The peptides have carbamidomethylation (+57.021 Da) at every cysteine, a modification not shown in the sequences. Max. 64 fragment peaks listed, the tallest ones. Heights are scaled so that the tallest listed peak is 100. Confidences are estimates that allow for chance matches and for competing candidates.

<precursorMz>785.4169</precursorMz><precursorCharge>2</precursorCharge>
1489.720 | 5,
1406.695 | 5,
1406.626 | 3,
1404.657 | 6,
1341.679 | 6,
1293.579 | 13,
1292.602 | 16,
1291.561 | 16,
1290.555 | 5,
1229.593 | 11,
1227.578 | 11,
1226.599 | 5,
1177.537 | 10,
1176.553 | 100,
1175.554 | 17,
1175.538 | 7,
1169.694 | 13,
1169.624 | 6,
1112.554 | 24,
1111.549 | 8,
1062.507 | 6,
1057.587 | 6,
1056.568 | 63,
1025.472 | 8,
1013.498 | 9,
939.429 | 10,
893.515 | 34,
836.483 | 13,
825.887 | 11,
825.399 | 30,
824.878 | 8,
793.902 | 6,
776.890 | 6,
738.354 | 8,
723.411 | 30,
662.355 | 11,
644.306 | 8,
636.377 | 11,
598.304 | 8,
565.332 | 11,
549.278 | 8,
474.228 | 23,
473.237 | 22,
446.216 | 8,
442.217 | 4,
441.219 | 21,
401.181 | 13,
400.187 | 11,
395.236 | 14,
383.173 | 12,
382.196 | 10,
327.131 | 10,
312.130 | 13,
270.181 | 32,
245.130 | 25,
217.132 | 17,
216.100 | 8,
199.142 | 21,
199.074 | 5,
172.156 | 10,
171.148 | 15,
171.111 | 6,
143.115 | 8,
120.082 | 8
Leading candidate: ANNTLYGLSAGIFTK
Reliability: confident
Alternative assignments: n/a
Mods: none
Molecular formula: C71H112N18O22
Calculated mass: 1568.8199 Da
Precursor error: -0.4 ppm
Explained intensity: 26%
Backbone bonds with an ion: 9 of 14
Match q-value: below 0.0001
Stretches of unproven order: A1-T4, F13-K15
Fragment assignments:
120.082 → imm F
216.100 → internal SAG
383.173 → b4-H2O+
395.236 → y3+
401.181 → b4+
565.332 → y5+
636.377 → y6+
723.411 → y7+
776.890 → p-NH3++
836.483 → y8+
893.515 → y9+
1056.568 → y10+
1062.507 → b11+
1406.695 → b14-NH3+

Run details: This sample is of Sus scrofa domesticus origin. The sample: material: spermatozoa. The protein sample was treated with trypsin for digestion. Spectra were acquired on TripleTOF 5600.